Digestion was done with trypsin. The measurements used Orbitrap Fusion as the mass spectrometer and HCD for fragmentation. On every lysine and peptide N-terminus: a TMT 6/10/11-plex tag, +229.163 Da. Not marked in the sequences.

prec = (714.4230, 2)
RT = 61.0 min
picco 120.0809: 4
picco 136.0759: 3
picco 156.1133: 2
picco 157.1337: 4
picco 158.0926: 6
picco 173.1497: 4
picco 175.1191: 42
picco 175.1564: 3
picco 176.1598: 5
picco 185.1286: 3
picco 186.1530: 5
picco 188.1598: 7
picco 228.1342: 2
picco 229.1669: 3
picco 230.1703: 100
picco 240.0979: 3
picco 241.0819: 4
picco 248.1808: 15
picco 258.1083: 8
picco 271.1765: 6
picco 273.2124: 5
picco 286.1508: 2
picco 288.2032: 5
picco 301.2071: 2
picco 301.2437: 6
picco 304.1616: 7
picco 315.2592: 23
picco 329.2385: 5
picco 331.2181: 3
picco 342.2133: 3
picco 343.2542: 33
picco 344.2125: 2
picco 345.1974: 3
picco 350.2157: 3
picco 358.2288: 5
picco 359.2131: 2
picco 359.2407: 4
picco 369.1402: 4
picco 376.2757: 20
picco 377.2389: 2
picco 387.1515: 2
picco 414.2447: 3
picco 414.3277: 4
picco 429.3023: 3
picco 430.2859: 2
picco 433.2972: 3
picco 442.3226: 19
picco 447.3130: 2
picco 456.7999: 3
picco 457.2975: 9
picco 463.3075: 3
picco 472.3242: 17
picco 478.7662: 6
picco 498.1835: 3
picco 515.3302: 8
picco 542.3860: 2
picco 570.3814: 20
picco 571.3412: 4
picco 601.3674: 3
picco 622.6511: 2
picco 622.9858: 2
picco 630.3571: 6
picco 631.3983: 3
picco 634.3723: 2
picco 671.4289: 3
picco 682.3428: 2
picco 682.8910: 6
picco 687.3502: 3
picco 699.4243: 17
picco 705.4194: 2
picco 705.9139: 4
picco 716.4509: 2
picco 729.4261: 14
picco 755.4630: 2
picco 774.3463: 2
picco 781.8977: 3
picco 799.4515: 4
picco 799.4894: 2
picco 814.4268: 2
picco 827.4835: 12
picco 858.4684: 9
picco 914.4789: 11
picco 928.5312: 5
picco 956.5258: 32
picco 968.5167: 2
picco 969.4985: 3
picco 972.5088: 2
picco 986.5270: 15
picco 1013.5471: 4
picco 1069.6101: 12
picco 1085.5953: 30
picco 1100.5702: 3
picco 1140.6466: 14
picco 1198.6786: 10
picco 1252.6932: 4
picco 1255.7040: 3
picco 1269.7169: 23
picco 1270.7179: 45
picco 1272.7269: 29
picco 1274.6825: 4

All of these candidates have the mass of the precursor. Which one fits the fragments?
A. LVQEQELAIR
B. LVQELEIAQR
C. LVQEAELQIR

A: LVQEQELAIR. Per candidate, the matched b and y ions number 17 for A, 9 for B and 11 for C.

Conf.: 99%
What each peak is:
157.1337: internal-LA-CO
158.0926: y1-NH3
175.1191: y1
185.1286: internal-LA
228.1342: internal-VQ
230.1703: whole tag
240.0979: internal-QE-H2O
258.1083: internal-QE
271.1765: y2-NH3
288.2032: y2
315.2592: a1
342.2133: y3-NH3
343.2542: b1
359.2407: y3
369.1402: internal-EQE-H2O
387.1515: internal-EQE
414.3277: a2
442.3226: b2
472.3242: y4
542.3860: a3
570.3814: b3
601.3674: y5
671.4289: a4
699.4243: b4
705.4194: p-H2O++
705.9139: p-NH3++
729.4261: y6
799.4894: a5
827.4835: b5
858.4684: y7
928.5312: a6
956.5258: b6
968.5167: y8-H2O
969.4985: y8-NH3
986.5270: y8
1069.6101: b7
1085.5953: y9
1140.6466: b8